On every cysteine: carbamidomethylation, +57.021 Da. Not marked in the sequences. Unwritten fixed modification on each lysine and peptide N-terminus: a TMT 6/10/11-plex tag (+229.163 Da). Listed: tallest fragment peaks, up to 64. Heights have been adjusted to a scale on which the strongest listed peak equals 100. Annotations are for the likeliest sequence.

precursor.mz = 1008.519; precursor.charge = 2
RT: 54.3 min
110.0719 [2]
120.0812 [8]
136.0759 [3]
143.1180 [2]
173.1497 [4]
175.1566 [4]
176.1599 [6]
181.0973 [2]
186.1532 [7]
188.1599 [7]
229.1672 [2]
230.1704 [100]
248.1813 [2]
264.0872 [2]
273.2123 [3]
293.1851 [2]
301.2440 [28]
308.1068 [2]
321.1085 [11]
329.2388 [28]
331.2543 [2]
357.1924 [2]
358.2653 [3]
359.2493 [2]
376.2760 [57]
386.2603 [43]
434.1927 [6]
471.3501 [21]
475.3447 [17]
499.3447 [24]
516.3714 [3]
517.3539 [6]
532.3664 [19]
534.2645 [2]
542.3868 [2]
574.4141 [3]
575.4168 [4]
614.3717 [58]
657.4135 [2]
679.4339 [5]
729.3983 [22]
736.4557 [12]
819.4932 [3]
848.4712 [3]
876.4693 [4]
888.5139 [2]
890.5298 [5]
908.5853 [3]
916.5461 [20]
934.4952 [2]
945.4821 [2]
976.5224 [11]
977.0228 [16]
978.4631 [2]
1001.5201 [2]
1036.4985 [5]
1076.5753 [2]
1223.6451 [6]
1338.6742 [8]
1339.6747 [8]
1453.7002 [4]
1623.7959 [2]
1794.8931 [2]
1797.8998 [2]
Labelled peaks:
230.1704: cleaved tag
614.3717: b4+
376.2760: y1+
386.2603: b2+
301.2440: a1+
329.2388: b1+
499.3447: b3+
729.3983: b5+
471.3501: a3+
916.5461: y7-CH4SO+
532.3664: y3+
475.3447: y2+
977.0228: parent-CH4SO++ isotope
736.4557: y5+
976.5224: parent-CH4SO++
1339.6747: y10-CH4SO+ isotope
120.0812: imm(F)
1338.6742: y10-CH4SO+
1223.6451: y9-CH4SO+
679.4339: y4+
1036.4985: b7+
876.4693: b6+
1453.7002: y11-CH4SO+
358.2653: a2+
848.4712: a6+
819.4932: y6-CH4SO+
1076.5753: y8-CH4SO+
359.2493: y1-NH3+
1623.7959: y13-CH4SO+
308.1068: int FC
First choice: VGIN[Deamidated]DFCPM[Oxidation]GFGVK, 90% or VGIN[Deamidated]DFCP[Oxidation]MGFGVK, 5%
Chemical formula: C85[13C]8H144N18[15N]2O25S2
Monoisotopic mass: 2015.0262 Da
Intensity explained: 83%
Bond coverage: 12 of 13
Measured neutral mass: 2015.023 Da
Stretches of unproven order: P8-M9

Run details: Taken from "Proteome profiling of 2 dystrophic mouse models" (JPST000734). The biological material was derived from Mus musculus. Recorded for this sample: strain: C57BL/6 background; material: tibialis anterior muscle; health: mixed: healthy and Duchenne muscular dystrophy models; multiplexed genotypes: wild type, mdx, mdx52 (3 mice each); fraction: IEF fraction 17. The protease here was trypsin. The mass spectrometer used was Q Exactive, with HCD as the fragmentation method.